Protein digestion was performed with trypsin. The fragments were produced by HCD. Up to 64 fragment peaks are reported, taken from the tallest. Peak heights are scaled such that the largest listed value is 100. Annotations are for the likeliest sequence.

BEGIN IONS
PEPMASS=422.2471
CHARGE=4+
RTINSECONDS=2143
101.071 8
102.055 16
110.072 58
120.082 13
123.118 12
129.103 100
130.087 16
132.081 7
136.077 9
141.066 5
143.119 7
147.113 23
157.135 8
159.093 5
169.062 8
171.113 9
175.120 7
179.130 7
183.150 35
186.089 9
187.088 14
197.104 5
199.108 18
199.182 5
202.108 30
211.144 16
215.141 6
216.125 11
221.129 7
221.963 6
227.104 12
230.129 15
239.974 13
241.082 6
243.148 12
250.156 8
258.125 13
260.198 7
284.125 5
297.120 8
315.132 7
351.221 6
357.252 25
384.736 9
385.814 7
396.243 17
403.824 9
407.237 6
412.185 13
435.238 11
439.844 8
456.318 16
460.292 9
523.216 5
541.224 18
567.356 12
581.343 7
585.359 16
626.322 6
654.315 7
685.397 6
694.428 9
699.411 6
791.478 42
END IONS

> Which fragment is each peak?
imm. Q = 101.071; imm. E = 102.055; imm. H = 110.072; y1-H2O = 129.103; y1-NH3 = 130.087; y1 = 147.113; y3++ = 179.130; a2 = 199.108; b2 = 227.104; y2 = 260.198; b3 = 284.125; internal-EGQ-H2O = 297.120; internal-EGQ = 315.132; y3 = 357.252; y7++ = 396.243; b4 = 412.185; internal-PLSH = 435.238; y8++ = 460.292; b5-H2O = 523.216; b5 = 541.224; y5 = 581.343; a6 = 626.322; b6 = 654.315; y6 = 694.428; y7 = 791.478

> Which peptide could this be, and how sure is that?
PEGQEIIKPLSHPIK (99%)

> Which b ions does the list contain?
b2, b3, b4, b5 and b6.

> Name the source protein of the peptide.
Dihydroxy-acid dehydratase, mitochondrial (ILV3, P39522), residues 386 to 400.

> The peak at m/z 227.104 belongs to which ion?
Ion b2 is the peak at m/z 227.104: the first 2 residues (PE), charge 1+.

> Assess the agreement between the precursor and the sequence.
A theoretical m/z of 422.2451 puts the error at +4.8 ppm.